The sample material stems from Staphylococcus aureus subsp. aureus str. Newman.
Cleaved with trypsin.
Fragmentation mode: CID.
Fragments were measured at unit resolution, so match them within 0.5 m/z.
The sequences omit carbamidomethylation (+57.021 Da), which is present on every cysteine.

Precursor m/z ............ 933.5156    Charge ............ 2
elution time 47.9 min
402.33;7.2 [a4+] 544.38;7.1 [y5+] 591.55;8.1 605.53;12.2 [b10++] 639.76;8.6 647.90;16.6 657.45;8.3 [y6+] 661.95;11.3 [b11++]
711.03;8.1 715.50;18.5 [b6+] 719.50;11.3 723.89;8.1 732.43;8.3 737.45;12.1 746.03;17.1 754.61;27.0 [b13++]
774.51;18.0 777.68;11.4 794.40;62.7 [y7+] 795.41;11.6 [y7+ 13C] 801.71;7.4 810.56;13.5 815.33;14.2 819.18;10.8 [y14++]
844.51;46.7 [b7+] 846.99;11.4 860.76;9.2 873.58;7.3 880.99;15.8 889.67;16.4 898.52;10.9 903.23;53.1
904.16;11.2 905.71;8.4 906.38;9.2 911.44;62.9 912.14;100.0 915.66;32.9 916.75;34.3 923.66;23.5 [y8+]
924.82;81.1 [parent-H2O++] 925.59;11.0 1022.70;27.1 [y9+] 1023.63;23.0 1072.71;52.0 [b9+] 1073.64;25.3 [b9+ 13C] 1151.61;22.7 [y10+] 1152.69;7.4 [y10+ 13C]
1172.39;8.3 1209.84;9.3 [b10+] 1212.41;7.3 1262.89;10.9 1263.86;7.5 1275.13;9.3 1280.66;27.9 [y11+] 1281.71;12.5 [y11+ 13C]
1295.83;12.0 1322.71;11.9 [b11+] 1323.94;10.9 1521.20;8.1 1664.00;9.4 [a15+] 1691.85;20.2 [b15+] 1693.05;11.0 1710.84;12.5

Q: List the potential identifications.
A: TKVTREEVEHIANLAR (secure, 99%)

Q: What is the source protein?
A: Aspartyl/glutamyl-tRNA(Asn/Gln) amidotransferase subunit C (gatC, A6QIC9), residues 2 to 17.

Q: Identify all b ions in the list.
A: b6, b7, b9, b10, b11, b13 and b15.

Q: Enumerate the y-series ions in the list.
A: y5, y6, y7, y8, y9, y10, y11 and y14.